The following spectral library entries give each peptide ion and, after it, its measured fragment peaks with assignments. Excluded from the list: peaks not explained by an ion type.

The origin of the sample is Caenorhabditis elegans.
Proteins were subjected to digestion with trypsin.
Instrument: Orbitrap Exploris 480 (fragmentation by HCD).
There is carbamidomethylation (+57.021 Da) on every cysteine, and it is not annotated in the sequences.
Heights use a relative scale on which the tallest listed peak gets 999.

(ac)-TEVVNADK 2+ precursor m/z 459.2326
(129.101 569) y1-18
(130.086 176) y1-17
(144.064 263) b1
(147.112 305) y1
(255.096 604) b2-18
(262.141 250) y2
(273.109 164) b2
(285.156 119) int. VNA
(333.176 233) y3
(447.218 644) y4
(529.261 85) y5-17
(546.282 999) y5
(645.352 513) y6
(756.390 139) y7-18
(774.392 278) y7
Conf.: very high